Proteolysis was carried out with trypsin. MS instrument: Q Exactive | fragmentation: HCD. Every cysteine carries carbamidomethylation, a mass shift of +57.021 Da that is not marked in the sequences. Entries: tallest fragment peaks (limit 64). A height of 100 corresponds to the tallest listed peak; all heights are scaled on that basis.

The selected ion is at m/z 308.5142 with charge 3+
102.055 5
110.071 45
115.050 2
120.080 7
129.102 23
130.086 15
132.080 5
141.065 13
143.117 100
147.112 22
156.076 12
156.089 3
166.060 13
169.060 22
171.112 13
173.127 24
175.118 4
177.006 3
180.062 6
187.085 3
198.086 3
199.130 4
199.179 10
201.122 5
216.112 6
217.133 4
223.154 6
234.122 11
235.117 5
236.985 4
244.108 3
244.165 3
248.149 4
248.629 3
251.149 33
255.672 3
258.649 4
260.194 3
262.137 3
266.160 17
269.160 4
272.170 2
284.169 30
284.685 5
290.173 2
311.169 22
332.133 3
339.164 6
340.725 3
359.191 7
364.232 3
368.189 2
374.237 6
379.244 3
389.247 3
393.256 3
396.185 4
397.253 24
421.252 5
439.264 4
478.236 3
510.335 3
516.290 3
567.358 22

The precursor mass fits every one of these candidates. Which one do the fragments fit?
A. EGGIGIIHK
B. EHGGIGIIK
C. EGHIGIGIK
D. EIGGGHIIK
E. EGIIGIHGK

EGGIGIIHK, candidate A. Tally of matched b and y ions: 8 for A, 2 for B, 3 for C, 5 for D and 1 for E.

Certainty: almost certain
Marked peaks: a1 102.055 | imm. H 110.071 | y1-H2O 129.102 | y1-NH3 130.086 | y1 147.112 | b2-H2O 169.060 | y3²⁺ 199.130 | y4²⁺ 255.672 | y2-H2O 266.160 | y2 284.169 | b4-H2O 339.164 | y6²⁺ 340.725 | int. IIH 364.232 | y3-H2O 379.244 | b5-H2O 396.185 | y3 397.253 | int. GIIH 421.252 | y4 510.335 | y5 567.358